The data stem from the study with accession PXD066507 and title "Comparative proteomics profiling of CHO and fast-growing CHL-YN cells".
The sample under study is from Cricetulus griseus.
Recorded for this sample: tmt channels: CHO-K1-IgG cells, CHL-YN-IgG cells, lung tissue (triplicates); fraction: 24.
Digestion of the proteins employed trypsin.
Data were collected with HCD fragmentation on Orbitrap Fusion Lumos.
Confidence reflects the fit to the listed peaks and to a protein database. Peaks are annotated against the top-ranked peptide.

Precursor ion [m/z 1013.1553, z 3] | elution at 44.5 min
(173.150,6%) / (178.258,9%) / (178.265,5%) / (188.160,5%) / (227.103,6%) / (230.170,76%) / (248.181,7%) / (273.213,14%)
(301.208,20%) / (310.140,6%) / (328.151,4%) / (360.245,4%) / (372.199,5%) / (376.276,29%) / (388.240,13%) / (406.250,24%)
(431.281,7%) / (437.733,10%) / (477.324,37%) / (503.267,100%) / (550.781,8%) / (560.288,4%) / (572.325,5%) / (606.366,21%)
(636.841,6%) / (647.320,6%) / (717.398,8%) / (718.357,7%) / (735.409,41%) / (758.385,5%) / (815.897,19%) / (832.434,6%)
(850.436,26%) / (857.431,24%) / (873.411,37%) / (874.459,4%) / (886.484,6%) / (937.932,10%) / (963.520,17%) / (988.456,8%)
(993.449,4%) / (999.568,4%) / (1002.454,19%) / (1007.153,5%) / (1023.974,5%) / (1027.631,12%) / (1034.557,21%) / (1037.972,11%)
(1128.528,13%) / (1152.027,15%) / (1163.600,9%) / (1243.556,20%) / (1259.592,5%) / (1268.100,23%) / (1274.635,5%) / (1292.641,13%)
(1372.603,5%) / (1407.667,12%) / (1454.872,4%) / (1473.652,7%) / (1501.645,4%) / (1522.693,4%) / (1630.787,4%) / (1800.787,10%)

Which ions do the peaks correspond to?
{"503.267": "b3+", "230.170": "whole tag", "735.409": "y4+", "477.324": "y2+", "873.411": "b15++", "376.276": "y1+", "850.436": "y5+", "857.431": "b7-NH3+", "1268.100": "y21++", "1034.557": "y7+", "606.366": "y3+", "301.208": "b1+", "1002.454": "b17++", "815.897": "b14++", "963.520": "y6+", "1152.027": "b20++", "273.213": "a1+", "1292.641": "y9+", "388.240": "b2+", "1407.667": "y10+", "1037.972": "b18++", "437.733": "b7++", "937.932": "b16++", "1163.600": "y8+", "550.781": "b9++", "717.398": "y4-H2O+", "718.357": "b6+", "647.320": "b5+", "310.140": "PET-H2O internal", "227.103": "PE internal", "372.199": "GSAR internal", "1274.635": "y9-H2O+", "1259.592": "y21-NH3++", "1007.153": "parent-H2O+++", "758.385": "b13++", "328.151": "PET internal", "993.449": "b17-H2O++", "874.459": "b7+", "1630.787": "b14+", "560.288": "b4+", "360.245": "a2+", "1522.693": "y11+"}

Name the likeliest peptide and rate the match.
{"[+229.1629]-ASN[+0.9840]GSARPETVTNDDEEALDEETK[+229.1629]": "99%"}

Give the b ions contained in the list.
b1, b2, b3, b4, b5, b6, b7, b9, b13, b14, b15, b16, b17, b18 and b20.